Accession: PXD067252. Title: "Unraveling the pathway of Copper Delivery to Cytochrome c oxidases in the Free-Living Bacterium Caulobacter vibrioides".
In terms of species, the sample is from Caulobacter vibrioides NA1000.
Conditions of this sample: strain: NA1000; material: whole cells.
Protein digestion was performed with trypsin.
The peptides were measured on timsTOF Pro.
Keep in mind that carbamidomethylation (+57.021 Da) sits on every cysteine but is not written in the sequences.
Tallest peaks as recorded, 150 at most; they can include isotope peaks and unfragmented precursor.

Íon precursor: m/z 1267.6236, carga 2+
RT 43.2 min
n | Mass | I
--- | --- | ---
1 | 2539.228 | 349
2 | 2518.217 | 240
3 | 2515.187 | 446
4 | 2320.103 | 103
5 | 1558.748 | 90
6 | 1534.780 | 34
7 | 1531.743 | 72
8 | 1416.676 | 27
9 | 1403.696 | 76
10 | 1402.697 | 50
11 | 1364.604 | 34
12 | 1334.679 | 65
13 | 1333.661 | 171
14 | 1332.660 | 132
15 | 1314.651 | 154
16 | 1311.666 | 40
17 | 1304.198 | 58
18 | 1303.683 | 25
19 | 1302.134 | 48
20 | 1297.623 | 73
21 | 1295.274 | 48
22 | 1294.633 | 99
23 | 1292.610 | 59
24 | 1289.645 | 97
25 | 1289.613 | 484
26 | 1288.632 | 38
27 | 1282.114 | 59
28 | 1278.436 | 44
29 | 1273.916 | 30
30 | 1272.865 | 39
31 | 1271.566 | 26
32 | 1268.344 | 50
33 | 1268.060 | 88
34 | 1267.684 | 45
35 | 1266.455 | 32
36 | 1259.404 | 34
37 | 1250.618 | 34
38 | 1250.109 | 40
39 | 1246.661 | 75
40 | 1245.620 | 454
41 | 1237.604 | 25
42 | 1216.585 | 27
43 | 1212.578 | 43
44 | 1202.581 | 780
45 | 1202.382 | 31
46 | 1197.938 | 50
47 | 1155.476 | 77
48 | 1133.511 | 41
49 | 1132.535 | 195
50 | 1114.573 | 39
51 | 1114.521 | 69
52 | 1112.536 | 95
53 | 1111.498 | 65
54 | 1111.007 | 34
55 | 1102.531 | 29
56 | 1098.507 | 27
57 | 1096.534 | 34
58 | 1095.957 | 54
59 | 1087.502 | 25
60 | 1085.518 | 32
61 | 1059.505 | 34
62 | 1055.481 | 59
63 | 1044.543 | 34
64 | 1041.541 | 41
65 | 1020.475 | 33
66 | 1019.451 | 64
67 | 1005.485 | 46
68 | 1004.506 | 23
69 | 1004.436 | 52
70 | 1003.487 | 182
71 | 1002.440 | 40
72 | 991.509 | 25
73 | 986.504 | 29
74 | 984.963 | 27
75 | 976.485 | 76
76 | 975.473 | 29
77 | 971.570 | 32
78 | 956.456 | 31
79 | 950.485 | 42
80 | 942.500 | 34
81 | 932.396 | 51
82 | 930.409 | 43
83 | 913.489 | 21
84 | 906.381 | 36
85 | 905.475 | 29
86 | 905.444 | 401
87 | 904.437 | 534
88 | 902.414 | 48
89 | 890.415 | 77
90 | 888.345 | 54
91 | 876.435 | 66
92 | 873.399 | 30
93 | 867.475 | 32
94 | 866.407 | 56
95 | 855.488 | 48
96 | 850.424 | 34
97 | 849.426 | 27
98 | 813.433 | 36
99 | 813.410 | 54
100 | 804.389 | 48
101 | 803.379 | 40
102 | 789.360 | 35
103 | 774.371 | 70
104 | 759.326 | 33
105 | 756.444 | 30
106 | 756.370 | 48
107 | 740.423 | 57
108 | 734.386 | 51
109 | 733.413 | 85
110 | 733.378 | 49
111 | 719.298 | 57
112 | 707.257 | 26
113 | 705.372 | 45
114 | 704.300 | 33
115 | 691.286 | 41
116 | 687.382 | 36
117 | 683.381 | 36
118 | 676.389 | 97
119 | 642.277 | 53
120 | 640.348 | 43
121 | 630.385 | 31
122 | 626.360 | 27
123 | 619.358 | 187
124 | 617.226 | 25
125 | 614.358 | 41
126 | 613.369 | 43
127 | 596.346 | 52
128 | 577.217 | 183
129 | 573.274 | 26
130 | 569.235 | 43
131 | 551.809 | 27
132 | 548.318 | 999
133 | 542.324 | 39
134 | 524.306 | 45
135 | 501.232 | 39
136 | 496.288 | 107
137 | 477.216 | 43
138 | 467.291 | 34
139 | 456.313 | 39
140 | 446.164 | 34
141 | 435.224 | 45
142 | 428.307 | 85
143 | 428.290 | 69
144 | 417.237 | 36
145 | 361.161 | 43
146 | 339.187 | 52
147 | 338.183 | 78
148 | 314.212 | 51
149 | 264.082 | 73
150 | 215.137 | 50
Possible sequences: {"ITVLGECMVELSPEAGDGGAPLYR": "confident, 99%"}
Formula: C109H176N28O37S2 | Theoretical neutral mass: 2533.2193 Da | Matched intensity: 47% | Species: Caulobacter vibrioides | Residues whose order the peaks leave open: I1-T2, L4-M8, P13-E14, A15-D17, P21-L22, Y23-R24
Peak identities: b2 215.137 | b3 314.212 | y2 338.183 | y4 548.318 | y5 619.358 | y6 676.389 | y7 733.413 | a8 876.435 | b8 904.437 | b8 iso1 905.444 | y10 976.485 | b9 1003.487 | y11-H2O 1087.502 | y21++ 1111.007 | b10-H2O 1114.521 | b10 1132.535 | y12 1202.581 | b11 1245.620 | y13 1289.613 | b12-H2O 1314.651 | b12 1332.660 | b12 iso1 1333.661 | y14 1402.697 | y14 iso1 1403.696 | y15 1531.743 | b14 1558.748 | y22 2320.103